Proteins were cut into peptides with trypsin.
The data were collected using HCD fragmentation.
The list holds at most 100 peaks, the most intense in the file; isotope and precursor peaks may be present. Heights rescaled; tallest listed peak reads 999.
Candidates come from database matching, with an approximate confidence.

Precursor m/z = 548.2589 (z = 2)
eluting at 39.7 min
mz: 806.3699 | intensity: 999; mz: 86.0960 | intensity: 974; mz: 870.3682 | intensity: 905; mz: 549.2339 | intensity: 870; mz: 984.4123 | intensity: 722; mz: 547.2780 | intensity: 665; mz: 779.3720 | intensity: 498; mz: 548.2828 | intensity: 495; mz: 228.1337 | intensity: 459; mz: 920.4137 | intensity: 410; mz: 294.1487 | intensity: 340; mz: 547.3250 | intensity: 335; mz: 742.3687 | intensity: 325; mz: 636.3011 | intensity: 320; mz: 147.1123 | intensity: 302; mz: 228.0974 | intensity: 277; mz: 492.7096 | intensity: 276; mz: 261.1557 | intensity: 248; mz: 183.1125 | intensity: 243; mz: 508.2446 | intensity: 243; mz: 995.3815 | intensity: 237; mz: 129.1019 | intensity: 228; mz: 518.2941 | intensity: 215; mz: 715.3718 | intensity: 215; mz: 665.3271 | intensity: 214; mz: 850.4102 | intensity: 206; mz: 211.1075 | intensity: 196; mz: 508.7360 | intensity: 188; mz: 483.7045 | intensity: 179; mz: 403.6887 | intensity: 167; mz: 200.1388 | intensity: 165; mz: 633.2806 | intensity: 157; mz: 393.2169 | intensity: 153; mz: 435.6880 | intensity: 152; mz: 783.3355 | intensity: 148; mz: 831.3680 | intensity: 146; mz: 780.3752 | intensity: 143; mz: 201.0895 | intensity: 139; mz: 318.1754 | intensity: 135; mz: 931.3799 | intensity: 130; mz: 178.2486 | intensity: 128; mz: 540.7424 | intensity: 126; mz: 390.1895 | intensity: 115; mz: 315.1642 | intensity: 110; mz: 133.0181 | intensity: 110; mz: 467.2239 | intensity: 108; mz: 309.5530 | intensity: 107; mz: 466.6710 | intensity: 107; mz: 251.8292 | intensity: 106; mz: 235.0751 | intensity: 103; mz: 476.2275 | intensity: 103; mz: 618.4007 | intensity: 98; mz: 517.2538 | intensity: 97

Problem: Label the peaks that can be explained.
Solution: 147.11 is y1 +K, 261.16 is y3 +GG, 318.18 is y4 +G, 518.29 is y6 +SL, 665.33 is y7 +M[Oxidation], 779.37 is y8 +N, 390.19 is y8++, 850.41 is y9 +A, 476.23 is y10++ +T, 129.10 is y1-H2O, 715.37 is y8-CH4SO, 467.22 is y10-H2O++, 228.10 is b3-H2O, 86.10 is Imm-L/I, 780.38 is y8 M+1

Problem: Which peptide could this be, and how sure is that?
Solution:
1. GSTANM[Oxidation]SLGGGK (99%)
Probably mixed in: INSM[Oxidation]QDVM[Oxidation]K (2+), giving 228.13 is b2, 294.15 is y2, 315.16 is b3, 393.22 is y3, 508.24 is y4, 636.30 is y5, 783.34 is y6, 870.37 is y7, 984.41 is y8